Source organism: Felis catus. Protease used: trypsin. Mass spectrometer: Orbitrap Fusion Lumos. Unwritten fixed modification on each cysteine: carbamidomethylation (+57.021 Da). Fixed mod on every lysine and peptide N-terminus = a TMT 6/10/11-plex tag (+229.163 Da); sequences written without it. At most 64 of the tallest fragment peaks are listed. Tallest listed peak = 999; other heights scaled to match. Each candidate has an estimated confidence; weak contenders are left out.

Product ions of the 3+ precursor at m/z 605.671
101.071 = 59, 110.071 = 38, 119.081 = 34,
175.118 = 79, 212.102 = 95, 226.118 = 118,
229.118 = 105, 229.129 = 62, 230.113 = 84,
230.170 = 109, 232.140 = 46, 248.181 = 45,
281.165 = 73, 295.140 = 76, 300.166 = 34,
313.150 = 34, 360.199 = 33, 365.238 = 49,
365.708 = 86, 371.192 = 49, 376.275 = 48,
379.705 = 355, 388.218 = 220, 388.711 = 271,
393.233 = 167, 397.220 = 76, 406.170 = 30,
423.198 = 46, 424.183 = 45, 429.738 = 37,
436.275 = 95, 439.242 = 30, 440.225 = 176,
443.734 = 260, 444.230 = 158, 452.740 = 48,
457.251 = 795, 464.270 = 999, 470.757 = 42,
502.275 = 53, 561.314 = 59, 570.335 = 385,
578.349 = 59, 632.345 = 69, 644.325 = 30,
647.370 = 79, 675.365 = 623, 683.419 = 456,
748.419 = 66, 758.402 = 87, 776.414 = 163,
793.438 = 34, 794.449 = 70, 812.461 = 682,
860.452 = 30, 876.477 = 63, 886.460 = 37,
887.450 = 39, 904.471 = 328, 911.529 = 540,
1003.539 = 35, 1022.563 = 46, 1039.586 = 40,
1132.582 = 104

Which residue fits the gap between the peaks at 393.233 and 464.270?
The spacing comes out at 71.037. That corresponds to alanine (A), residue mass 71.037.

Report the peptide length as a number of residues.
Number of residues: 14.

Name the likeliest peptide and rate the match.
1. YAPNTQVEILPQGR (high)

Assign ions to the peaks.
464.27 → b2
457.25 → y4
812.46 → y7
675.37 → b4
911.53 → y8
683.42 → y6
570.34 → y5
904.47 → b6
440.23 → y4-NH3
393.23 → b1
776.41 → b5
226.12 → internal PQ
230.17 → intact tag
229.12 → internal VE
1132.58 → b8
436.28 → a2
212.10 → internal PN
758.40 → b5-H2O
230.11 → internal TQ
175.12 → y1
647.37 → a4
295.14 → internal PNT-H2O
794.45 → y7-H2O
748.42 → a5
876.48 → a6
229.13 → y4++
101.07 → imm Q
365.24 → a1
232.14 → y2
1022.56 → y9-NH3
1039.59 → y9
887.45 → b6-NH3
886.46 → b6-H2O
1003.54 → b7
313.15 → internal PNT
360.20 → y3
439.24 → y4-H2O

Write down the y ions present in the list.
y1, y2, y3, y4, y5, y6, y7, y8 and y9.

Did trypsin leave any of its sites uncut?
No site was missed.